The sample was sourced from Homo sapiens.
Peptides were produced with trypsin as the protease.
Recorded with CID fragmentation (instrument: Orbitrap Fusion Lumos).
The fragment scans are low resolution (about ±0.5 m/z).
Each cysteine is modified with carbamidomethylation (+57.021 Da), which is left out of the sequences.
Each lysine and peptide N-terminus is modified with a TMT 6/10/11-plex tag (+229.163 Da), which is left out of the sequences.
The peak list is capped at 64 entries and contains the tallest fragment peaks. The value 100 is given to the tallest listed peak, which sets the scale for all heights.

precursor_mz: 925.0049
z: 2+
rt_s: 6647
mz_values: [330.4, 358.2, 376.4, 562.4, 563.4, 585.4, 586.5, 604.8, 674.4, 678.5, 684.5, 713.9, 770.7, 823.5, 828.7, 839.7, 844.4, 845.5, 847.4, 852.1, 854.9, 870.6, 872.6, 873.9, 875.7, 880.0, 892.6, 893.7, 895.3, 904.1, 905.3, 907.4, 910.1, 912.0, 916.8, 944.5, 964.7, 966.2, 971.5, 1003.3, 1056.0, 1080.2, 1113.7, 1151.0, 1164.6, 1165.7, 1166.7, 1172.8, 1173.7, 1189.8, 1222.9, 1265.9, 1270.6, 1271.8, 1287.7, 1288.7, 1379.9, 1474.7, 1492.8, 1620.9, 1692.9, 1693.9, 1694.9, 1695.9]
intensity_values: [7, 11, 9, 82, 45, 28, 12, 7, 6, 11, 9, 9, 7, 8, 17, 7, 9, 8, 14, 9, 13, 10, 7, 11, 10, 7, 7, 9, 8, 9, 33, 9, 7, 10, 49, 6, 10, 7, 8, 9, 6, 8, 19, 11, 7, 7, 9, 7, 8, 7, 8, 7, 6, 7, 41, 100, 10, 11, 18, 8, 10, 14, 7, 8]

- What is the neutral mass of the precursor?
  M = (m/z − 1.00728) × 2 = 1847.995 Da.

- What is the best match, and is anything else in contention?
  QINVCSQLDWK, probability 99%

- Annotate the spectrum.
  {"376.4": "y1", "562.4": "y2", "358.2": "b1", "585.4": "b3", "684.5": "b4", "844.4": "b5", "1172.8": "b8", "1287.7": "b9", "1474.7": "y10-NH3", "1270.6": "b9-NH3", "330.4": "a1", "916.8": "precursor-NH3^2", "586.5": "b3 isotope"}

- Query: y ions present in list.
  y1 and y2.

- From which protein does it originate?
  Nuclear pore complex protein Nup98-Nup96 (NUP98, P52948), residues 1415 to 1425.

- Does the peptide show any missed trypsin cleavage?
  Missed cleavages: none.